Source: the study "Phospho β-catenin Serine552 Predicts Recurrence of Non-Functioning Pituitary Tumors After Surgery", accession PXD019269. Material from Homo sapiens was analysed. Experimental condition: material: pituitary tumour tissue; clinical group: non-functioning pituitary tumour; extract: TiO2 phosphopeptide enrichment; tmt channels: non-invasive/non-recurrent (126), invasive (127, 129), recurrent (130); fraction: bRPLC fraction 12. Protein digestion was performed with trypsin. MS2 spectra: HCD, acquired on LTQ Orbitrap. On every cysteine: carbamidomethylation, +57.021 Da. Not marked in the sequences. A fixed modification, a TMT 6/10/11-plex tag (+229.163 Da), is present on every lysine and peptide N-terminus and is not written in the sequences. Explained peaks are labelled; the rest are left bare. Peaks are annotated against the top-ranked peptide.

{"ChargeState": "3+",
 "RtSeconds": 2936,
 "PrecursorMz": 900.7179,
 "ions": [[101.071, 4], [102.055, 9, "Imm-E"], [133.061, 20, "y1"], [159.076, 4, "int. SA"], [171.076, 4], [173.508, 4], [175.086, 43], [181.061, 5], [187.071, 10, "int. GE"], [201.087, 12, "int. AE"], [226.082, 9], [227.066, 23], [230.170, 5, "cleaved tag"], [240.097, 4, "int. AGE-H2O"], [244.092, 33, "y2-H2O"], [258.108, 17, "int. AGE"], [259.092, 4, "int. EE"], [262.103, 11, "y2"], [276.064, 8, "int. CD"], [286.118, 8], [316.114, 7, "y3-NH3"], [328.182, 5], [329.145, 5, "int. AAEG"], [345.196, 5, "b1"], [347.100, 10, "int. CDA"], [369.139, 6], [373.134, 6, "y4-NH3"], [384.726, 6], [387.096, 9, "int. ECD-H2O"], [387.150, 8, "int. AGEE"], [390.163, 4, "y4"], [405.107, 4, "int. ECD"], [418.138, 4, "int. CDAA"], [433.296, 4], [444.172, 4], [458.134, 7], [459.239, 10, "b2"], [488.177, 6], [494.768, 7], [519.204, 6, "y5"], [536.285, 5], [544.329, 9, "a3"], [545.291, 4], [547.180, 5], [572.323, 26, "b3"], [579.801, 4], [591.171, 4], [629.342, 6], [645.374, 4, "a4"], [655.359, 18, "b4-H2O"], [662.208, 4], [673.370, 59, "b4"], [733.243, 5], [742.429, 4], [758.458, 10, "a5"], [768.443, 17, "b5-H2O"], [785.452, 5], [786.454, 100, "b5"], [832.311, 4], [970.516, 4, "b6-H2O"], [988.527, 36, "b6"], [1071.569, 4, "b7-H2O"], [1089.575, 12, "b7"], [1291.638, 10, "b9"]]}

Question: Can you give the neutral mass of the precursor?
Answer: 2699.132 Da, obtained as 3 × (m/z − 1.00728).

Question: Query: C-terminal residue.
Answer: That is asparagine (N).

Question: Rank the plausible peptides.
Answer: DNLTLW[Oxidation]TSDSAGEECDAAEGAEN
ID confidence: strong, 90%